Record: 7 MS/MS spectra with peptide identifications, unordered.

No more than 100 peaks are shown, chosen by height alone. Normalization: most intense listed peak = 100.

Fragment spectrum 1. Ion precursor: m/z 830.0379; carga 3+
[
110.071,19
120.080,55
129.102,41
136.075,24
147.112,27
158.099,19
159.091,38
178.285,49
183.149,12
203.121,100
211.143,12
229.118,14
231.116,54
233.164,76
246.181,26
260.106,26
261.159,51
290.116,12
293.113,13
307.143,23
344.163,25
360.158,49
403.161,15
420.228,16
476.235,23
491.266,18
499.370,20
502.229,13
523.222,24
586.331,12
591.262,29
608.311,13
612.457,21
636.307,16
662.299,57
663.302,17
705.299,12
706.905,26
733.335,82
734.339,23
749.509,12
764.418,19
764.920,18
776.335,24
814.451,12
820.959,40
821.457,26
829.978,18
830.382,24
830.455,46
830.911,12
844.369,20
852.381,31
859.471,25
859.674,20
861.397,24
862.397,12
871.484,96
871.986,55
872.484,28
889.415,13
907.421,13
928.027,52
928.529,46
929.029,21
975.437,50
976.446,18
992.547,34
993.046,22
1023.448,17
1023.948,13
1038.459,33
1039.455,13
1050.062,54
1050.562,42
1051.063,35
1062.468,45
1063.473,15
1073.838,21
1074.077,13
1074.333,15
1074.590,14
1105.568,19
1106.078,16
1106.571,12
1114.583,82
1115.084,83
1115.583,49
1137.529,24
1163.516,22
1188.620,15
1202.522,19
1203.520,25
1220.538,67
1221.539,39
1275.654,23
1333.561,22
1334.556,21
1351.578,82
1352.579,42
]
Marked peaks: y1 (147.112) | y2 (246.181) | y4 (476.235) | y5 (591.262) | y6 (662.299) | y7 (733.335) | y8 (861.397) | y9 (975.437) | y10 (1062.468) | y11 (1163.516) | y12 (1220.538) | y13 (1351.578) | b2 (231.116) | b3 (360.158) | b4 (523.222) | b5 (636.307) | b7 (852.381) | b8 (1038.459) | b9 (1137.529) | y1-H2O (129.102) | y8-NH3 (844.369) | y12-H2O (1202.522) | y12-NH3 (1203.520) | y13-H2O (1333.561) | a2 (203.121) | a5 (608.311) | internal VE (229.118) | internal MGT (290.116) | internal EY (293.113) | internal TDW (403.161) | internal TDWV (502.229) | immonium Y (136.075) | immonium W (159.091) | y6 isotope (663.302) | y7 isotope (734.339) | y8 isotope (862.397) | y9 isotope (976.446) | b8 isotope (1039.455) | y10 isotope (1063.473) | y12 isotope (1221.539) | y13-H2O isotope (1334.556) | y13 isotope (1352.579)
Likeliest peptide: MVEYLTDWVMGTSNQAADDDVK 99%

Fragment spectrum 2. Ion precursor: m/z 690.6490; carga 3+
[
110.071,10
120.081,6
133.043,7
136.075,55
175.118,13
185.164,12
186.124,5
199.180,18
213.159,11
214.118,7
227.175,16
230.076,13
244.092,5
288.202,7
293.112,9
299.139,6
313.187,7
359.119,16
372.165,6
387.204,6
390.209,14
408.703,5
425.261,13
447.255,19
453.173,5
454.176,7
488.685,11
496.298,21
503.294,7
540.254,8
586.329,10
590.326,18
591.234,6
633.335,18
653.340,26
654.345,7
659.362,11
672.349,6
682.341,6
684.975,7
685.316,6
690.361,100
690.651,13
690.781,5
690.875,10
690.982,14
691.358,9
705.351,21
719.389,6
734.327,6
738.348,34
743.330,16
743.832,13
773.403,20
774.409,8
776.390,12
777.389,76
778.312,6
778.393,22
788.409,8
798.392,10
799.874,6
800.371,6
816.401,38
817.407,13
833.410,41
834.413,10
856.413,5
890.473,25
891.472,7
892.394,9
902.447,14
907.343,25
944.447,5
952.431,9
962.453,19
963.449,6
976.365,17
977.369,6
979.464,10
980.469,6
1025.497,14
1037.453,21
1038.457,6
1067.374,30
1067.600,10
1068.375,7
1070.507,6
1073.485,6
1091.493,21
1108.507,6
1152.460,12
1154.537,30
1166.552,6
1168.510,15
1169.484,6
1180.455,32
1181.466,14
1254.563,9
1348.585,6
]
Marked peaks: y1 (175.118) | y2 (288.202) | y3 (425.261) | y4 (496.298) | y5 (659.362) | y6 (773.403) | y6²⁺ (387.204) | y7 (902.447) | y11 (1348.585) | y12²⁺ (743.330) | y13²⁺ (799.874) | y14²⁺ (856.413) | b2 (230.076) | b3 (359.119) | b9 (1037.453) | y12-H2O²⁺ (734.327) | precursor-NH3³⁺ (684.975) | precursor³⁺ (690.651) | internal YAH (372.165) | internal HDAE (453.173) | immonium H (110.071) | immonium Y (136.075) | precursor³⁺ isotope (690.982) | y12²⁺ isotope (743.832) | y6 isotope (774.409) | y13²⁺ isotope (800.371) | b9 isotope (1038.457)
Likeliest peptide: DNELLHDAEMENYAHLR 99%

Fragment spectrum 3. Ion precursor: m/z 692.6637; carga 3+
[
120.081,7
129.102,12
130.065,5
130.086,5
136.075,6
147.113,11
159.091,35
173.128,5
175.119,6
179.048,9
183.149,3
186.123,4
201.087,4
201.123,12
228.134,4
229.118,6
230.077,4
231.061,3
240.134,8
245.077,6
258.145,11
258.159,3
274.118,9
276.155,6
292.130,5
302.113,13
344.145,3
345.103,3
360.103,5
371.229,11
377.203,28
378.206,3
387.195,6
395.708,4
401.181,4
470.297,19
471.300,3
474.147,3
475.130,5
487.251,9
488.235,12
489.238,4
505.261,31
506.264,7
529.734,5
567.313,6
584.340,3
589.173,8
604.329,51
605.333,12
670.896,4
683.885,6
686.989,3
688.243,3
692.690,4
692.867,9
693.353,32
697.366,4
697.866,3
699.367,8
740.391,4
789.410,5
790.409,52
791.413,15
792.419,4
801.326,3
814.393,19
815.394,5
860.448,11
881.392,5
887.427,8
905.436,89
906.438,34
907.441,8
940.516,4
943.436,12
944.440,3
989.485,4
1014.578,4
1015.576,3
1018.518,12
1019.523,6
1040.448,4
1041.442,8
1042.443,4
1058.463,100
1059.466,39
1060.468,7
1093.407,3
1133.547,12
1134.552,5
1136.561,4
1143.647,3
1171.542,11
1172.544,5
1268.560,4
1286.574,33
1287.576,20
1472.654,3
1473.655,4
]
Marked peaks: y1 (147.113) | y2 (276.155) | y3 (377.203) | y4 (505.261) | y5 (604.329) | y6 (790.409) | y6²⁺ (395.708) | y7 (905.436) | y8 (1018.518) | y9 (1133.547) | b2 (258.145) | b3 (371.229) | b4 (470.297) | b5 (584.340) | b6 (699.367) | b7 (814.393) | b8 (943.436) | b9 (1058.463) | b9²⁺ (529.734) | b10 (1171.542) | b11 (1286.574) | b12 (1472.654) | y1-H2O (129.102) | y1-NH3 (130.086) | y4-H2O (487.251) | y4-NH3 (488.235) | y6-NH3²⁺ (387.195) | y7-H2O (887.427) | b2-H2O (240.134) | b5-NH3 (567.313) | b9-H2O (1040.448) | b9-NH3 (1041.442) | b11-H2O (1268.560) | precursor-NH3³⁺ (686.989) | internal DI-CO (201.123) | internal VQ (228.134) | internal DI (229.118) | internal ND (230.077) | internal DD (231.061) | internal DE (245.077) | internal DW-CO (274.118) | internal DW (302.113) | internal DID (344.145) | internal NDD (345.103) | internal DDE (360.103) | internal DWV (401.181) | internal NDDE (474.147) | internal DDED (475.130) | immonium W (159.091) | y3 isotope (378.206) | b4 isotope (471.300) | y4-NH3 isotope (489.238) | y4 isotope (506.264) | y5 isotope (605.333) | y6 isotope (791.413) | y6 2nd isotope (792.419) | b7 isotope (815.394) | y7 isotope (906.438) | y7 2nd isotope (907.441) | b8 isotope (944.440) | y8 isotope (1019.523) | b9-NH3 isotope (1042.443) | b9 isotope (1059.466) | b9 2nd isotope (1060.468) | y9 isotope (1134.552) | b10 isotope (1172.544) | b11 isotope (1287.576) | b12 isotope (1473.655)
Likeliest peptide: KELVNDDEDIDWVQTEK 99%

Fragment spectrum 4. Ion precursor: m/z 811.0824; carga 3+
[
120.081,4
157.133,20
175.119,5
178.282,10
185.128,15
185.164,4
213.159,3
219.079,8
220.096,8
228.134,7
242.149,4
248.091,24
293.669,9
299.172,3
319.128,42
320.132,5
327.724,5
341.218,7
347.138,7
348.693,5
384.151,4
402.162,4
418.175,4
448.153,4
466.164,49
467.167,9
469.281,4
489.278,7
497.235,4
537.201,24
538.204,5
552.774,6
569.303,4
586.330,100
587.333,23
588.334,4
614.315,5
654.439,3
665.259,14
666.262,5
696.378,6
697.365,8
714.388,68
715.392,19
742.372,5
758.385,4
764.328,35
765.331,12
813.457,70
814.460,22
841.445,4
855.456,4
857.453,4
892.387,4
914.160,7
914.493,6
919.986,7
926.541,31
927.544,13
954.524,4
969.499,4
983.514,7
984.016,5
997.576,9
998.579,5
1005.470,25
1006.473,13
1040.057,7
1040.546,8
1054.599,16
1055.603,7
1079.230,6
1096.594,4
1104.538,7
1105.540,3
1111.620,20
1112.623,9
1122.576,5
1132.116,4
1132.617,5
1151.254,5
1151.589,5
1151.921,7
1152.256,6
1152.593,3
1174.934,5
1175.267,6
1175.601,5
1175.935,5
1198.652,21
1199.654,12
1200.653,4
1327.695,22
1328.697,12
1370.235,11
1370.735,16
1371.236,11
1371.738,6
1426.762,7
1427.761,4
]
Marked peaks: y1 (175.119) | b3 (299.172) | b7 (742.372)
Likeliest peptide: AQVQLDSDHLEEDIHRLKER 90%

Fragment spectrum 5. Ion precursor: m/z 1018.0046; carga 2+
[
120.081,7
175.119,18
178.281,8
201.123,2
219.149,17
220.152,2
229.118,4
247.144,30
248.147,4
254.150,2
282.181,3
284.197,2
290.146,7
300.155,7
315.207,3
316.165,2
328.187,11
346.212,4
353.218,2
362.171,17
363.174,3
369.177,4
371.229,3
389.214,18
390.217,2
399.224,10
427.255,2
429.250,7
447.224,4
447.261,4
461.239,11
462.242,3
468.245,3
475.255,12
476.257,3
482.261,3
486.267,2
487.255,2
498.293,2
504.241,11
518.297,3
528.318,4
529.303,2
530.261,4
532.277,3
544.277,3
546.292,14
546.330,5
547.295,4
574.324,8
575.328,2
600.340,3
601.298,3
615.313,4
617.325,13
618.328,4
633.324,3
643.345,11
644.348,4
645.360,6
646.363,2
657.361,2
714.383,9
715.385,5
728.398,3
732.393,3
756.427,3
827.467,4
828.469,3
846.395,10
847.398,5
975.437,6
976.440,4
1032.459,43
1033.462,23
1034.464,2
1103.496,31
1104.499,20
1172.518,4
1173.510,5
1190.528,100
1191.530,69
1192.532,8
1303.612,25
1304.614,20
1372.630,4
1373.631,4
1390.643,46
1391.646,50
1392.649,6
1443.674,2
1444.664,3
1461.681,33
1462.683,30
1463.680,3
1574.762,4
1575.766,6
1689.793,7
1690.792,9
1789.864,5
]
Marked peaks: y1 (175.119) | y2 (290.146) | y3 (389.214) | y4 (504.241) | y5 (617.325) | y7 (846.395) | y8 (975.437) | y9 (1032.459) | y10 (1103.496) | y11 (1190.528) | y12 (1303.612) | y13 (1390.643) | y14 (1461.681) | y15 (1574.762) | y16 (1689.793) | b2 (247.144) | b3 (346.212) | b4 (461.239) | b5 (574.324) | b6 (645.360) | b7 (732.393) | y11-H2O (1172.518) | y11-NH3 (1173.510) | y13-H2O (1372.630) | y14-H2O (1443.674) | y14-NH3 (1444.664) | b7-H2O (714.383) | b8-H2O (827.467) | a2 (219.149) | a5 (546.330) | internal SI (201.123) | internal DL (229.118) | internal DLA (300.155) | internal VDL (328.187) | internal FVD (362.171) | internal VDLA (399.224) | internal FVDL (475.255) | immonium F (120.081) | a2 isotope (220.152) | b2 isotope (248.147) | internal FVD isotope (363.174) | y3 isotope (390.217) | b4 isotope (462.242) | internal FVDL isotope (476.257) | b5 isotope (575.328) | y5 isotope (618.328) | b6 isotope (646.363) | b7-H2O isotope (715.385) | b8-H2O isotope (828.469) | y7 isotope (847.398) | y8 isotope (976.440) | y9 isotope (1033.462) | y9 2nd isotope (1034.464) | y10 isotope (1104.499) | y11 isotope (1191.530) | y11 2nd isotope (1192.532) | y12 isotope (1304.614) | y13-H2O isotope (1373.631) | y13 isotope (1391.646) | y13 2nd isotope (1392.649) | y14 isotope (1462.683) | y14 2nd isotope (1463.680) | y15 isotope (1575.766) | y16 isotope (1690.792)
Likeliest peptide: VFVDLASISAGENDIDVDR 99%

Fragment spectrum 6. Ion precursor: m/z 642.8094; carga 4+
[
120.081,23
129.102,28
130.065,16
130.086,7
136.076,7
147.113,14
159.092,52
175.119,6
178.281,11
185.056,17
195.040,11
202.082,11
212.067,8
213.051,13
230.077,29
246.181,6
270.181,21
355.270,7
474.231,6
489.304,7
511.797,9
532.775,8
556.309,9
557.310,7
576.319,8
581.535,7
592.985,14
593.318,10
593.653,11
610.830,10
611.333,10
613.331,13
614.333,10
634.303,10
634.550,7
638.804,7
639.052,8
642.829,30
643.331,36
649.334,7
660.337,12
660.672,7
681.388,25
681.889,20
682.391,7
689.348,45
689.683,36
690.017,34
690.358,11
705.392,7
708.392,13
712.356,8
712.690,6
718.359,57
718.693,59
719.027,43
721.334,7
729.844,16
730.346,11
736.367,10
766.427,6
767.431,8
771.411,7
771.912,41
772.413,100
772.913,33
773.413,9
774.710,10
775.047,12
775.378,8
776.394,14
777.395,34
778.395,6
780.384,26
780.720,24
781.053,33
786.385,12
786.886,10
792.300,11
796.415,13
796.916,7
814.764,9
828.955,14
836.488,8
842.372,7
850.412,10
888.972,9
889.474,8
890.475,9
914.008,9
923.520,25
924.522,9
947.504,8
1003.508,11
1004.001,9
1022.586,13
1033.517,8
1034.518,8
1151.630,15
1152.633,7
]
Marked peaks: y1 (147.113) | y2 (246.181) | y6 (708.392) | y7 (836.488) | y8 (923.520) | y9 (1022.586) | y9²⁺ (511.797) | y10 (1151.630) | y10²⁺ (576.319) | y12²⁺ (681.388) | y14²⁺ (796.415) | y16²⁺ (888.972) | y16³⁺ (592.985) | y18³⁺ (660.337) | y19²⁺ (1033.517) | y19³⁺ (689.348) | y20³⁺ (718.359) | y21³⁺ (780.384) | b2 (230.077) | y1-H2O (129.102) | y1-NH3 (130.086) | y4-NH3 (489.304) | b2-H2O (212.067) | b2-NH3 (213.051) | a2 (202.082) | immonium F (120.081) | immonium W (159.092) | y16³⁺ isotope (593.318) | y16³⁺ 2nd isotope (593.653) | y18³⁺ isotope (660.672) | y12²⁺ isotope (681.889) | y12²⁺ 2nd isotope (682.391) | y19³⁺ isotope (689.683) | y19³⁺ 2nd isotope (690.017) | y20³⁺ isotope (718.693) | y20³⁺ 2nd isotope (719.027) | y21³⁺ isotope (780.720) | y21³⁺ 2nd isotope (781.053) | y14²⁺ isotope (796.916) | y16²⁺ isotope (889.474) | y8 isotope (924.522) | y10 isotope (1152.633)
Likeliest peptide: DNWSSSDGKDDPIEVSKDSIFVK 99%

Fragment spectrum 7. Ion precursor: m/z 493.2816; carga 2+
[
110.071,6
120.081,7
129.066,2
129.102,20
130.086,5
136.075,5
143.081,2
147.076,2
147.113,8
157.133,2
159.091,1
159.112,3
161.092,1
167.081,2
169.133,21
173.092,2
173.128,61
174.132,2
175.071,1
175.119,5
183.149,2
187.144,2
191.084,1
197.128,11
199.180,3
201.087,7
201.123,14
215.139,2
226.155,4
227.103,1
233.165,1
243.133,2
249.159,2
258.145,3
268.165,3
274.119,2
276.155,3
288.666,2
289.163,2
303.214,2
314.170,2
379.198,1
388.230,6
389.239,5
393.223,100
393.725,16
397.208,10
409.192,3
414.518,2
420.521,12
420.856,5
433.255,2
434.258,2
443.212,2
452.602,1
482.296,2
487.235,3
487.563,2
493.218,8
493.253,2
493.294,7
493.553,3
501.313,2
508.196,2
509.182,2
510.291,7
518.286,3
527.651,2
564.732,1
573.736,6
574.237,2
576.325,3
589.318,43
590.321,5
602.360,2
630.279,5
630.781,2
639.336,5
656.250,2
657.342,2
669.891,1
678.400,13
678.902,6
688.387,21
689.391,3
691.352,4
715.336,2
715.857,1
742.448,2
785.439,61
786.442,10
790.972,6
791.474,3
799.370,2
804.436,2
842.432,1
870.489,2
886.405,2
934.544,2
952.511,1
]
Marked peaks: y1 (147.113) | y2 (276.155) | y3 (389.239) | y4 (518.286) | y5 (589.318) | y6 (688.387) | y7 (785.439) | y7²⁺ (393.223) | b2 (201.123) | y1-H2O (129.102) | y1-NH3 (130.086) | y2-H2O (258.145) | a2 (173.128) | internal PV-CO (169.133) | internal AE-CO (173.092) | internal PV (197.128) | internal AE (201.087) | internal EI-CO (215.139) | internal EI (243.133) | internal PVA (268.165) | internal AEI (314.170) | internal PVAE (397.208) | internal AEIE (443.212) | internal PVAEI (510.291) | internal PVAEIE (639.336) | a2 isotope (174.132) | y7²⁺ isotope (393.725) | y5 isotope (590.321) | y6 isotope (689.391) | y7 isotope (786.442)
Likeliest peptide: SLPVAEIEK 99%

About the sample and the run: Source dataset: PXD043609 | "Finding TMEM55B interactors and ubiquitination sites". Sample source (organism): Homo sapiens. The study asks how the lysosomal protein TMEM55B coordinates cellular responses to oxidative stress. GFP-tagged TMEM55B (wild type or the PPXY-motif mutant P66A) was immunoprecipitated from U2OS cells treated with or without sodium arsenite, and the interactors and ubiquitination sites of TMEM55B were identified by mass spectrometry. Recorded for this sample: strain: U2OS; material: cells; genotype: overexpression of TMEM55B-GFP; extract: GFP immunoprecipitation, gel bands. Peptides were generated by digestion with trypsin. Instrument: Orbitrap Fusion Lumos, HCD.